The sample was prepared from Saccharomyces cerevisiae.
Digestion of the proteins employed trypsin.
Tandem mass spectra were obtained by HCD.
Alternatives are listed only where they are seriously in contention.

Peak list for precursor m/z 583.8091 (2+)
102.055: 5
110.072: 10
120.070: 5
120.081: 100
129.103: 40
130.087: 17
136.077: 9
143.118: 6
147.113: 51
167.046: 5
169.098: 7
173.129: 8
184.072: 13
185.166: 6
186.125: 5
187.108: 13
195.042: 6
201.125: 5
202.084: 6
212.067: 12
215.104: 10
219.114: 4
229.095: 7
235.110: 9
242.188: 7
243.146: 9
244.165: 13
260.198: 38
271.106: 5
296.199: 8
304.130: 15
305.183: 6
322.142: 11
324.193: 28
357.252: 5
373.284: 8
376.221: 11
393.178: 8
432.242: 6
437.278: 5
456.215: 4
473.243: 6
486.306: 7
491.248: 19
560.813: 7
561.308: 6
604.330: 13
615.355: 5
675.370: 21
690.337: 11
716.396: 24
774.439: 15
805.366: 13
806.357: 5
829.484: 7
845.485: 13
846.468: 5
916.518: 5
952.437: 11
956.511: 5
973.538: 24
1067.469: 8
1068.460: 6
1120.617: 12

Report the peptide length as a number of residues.
Residues: 12.

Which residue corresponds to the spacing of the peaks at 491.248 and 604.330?
Gap: 113.082 | Match: leucine or isoleucine (L/I) | Residue mass: 113.084

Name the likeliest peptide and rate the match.
SSFAVALN[Deamidated]AASK (99%)

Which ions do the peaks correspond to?
- F immonium, 120.081
- y1-H2O+, 129.103
- y1-NH3+, 130.087
- y1+, 147.113
- b3-H2O+, 304.130
- y3+, 305.183
- b3+, 322.142
- y4+, 376.221
- b4+, 393.178
- y5+, 491.248
- y6+, 604.330
- y7+, 675.370
- y8+, 774.439

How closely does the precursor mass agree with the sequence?
Error in ppm: +4.9 (calculated m/z 583.8062).

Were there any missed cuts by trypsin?
Missed sites: 0.